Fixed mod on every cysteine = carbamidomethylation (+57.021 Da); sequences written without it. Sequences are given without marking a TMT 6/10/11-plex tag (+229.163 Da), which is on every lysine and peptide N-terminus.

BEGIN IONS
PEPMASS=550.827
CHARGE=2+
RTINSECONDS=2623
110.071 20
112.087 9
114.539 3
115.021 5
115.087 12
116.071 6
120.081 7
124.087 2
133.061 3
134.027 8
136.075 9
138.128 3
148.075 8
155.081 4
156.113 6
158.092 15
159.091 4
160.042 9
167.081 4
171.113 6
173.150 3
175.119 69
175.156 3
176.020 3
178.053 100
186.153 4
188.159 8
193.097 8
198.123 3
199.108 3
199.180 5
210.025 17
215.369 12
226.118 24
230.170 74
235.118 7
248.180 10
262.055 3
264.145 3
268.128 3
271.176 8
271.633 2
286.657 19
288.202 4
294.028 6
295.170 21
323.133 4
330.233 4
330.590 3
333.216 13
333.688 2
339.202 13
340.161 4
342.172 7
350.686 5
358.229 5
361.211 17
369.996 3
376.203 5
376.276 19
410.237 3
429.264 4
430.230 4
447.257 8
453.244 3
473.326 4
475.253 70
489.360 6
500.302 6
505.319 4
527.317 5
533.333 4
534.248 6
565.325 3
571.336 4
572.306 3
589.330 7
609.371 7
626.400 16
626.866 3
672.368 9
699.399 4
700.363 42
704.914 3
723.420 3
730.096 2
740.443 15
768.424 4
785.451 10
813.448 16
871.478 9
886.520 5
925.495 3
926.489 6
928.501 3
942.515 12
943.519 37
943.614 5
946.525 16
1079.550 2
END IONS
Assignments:
175.119	y1+
288.202	y2+
626.400	y5+
740.443	y6+
361.211	b1+
475.253	b2+
572.306	b3+
700.363	b4+
813.448	b5+
158.092	y1-NH3+
271.176	y2-NH3+
609.371	y5-NH3+
723.420	y6-NH3+
333.216	a1+
447.257	a2+
672.368	a4+
785.451	a5+
339.202	PQL internal
340.161	NPQ internal
453.244	NPQL internal
112.087	imm(R-NH3)
230.170	tag ion
Putative peptide: MNPQLLR
Posterior probability: 0.98
Modifications: only the fixed ones | Molecular formula: C45[13C]4H86N13[15N]O12S | Calculated monoisotopic mass: 1099.6375 Da | Explained intensity: 41% | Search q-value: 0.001 | Order taken from the database: none

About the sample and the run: The peptides result from digestion with trypsin.